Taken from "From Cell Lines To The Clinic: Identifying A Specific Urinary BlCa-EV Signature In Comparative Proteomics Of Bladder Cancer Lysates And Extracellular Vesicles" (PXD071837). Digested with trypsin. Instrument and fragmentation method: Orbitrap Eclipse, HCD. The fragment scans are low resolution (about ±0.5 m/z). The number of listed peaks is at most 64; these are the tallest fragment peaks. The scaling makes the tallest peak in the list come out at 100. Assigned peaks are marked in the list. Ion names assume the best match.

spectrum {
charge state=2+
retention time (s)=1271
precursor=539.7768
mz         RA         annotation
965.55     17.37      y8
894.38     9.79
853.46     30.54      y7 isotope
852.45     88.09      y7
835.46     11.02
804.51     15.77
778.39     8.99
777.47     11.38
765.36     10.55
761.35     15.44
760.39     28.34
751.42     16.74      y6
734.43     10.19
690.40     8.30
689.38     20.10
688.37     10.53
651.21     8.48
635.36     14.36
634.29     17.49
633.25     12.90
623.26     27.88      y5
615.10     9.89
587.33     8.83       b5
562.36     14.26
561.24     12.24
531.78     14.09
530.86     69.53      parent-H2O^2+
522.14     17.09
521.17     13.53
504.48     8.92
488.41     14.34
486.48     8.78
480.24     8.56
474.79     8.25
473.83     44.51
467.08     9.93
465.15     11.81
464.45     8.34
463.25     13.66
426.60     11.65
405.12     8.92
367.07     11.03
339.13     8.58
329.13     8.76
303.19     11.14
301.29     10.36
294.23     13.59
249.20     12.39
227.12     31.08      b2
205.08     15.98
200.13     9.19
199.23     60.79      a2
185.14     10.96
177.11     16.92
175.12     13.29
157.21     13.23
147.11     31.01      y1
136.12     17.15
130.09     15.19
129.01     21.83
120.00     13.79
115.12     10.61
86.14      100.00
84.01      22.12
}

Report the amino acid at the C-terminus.
Lysine, symbol K.

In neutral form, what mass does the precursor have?
1077.539 Da, the result of (m/z minus 1.00728) times 2.

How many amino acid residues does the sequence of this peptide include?
9 amino acid residues.

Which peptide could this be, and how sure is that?
LLTQMESEK
Confidence: 99%
Alternatives: none close